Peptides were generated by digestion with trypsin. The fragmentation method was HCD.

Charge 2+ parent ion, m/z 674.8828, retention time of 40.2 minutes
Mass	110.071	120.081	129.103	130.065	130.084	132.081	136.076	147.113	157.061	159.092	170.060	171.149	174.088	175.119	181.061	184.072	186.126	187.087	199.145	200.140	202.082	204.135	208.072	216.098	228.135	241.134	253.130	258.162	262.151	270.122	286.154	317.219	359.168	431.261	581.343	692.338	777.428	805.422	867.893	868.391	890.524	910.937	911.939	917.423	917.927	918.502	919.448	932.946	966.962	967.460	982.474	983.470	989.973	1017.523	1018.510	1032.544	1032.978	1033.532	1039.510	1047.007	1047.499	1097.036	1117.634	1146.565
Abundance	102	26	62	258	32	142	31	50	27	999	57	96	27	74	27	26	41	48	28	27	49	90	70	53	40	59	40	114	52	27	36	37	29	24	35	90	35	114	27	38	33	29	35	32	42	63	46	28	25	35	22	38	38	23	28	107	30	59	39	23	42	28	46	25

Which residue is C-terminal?
Lysine, K.

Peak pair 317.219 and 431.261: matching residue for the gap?
Taking the difference yields 114.042, in agreement with asparagine (N), residue mass 114.043.

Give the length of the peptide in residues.
Number of residues: 12.

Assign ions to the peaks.
147.11 [y1]; 204.14 [y2]; 317.22 [y3]; 431.26 [y4]; 359.17 [b3]; 692.34 [b6]; 805.42 [b7]; 918.50 [b8]; 1032.54 [b9]; 129.10 [y1-H2O]; 130.08 [y1-NH3]; 777.43 [a7]; 136.08 [immonium Y]

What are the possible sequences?
1. RSDGIYIINLGK, secure

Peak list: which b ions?
b3, b6, b7, b8 and b9.

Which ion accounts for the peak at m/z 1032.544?
The signal at m/z 1032.544 corresponds to b9, namely the first 9 residues (RSDGIYIIN), charge 1+.

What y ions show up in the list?
y1, y2, y3 and y4.

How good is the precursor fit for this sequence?
The calculated value is m/z 674.8828, and the resulting error is 0.0 ppm.